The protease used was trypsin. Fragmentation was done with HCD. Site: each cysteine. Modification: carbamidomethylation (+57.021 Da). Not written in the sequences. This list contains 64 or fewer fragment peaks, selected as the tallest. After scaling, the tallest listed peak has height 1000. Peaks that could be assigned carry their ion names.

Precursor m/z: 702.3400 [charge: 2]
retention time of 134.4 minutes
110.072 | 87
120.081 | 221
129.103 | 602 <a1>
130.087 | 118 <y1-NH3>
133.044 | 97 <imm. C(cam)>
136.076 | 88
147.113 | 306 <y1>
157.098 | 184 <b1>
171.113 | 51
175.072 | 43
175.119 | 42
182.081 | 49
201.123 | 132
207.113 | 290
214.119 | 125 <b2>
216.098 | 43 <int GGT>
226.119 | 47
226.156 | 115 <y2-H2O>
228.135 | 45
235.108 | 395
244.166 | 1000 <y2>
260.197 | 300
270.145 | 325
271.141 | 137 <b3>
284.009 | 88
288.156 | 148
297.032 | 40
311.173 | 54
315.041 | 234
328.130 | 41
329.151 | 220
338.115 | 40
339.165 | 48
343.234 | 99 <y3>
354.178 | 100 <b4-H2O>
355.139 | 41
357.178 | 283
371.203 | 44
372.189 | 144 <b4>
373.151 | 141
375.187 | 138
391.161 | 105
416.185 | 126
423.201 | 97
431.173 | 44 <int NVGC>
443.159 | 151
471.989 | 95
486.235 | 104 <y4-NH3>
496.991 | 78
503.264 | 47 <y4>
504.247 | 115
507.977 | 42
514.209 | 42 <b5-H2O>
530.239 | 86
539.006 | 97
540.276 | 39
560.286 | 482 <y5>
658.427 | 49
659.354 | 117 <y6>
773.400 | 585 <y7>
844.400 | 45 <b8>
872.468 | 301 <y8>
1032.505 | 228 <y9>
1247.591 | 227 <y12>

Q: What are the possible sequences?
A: [Carbamyl]-LGGTCVNVGCVPK
Estimated confidence: probable, 90%

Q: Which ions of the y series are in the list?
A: y1, y2, y3, y4, y5, y6, y7, y8, y9 and y12.

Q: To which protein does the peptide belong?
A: Glutathione reductase, mitochondrial (GSR, P00390), residues 98 to 110.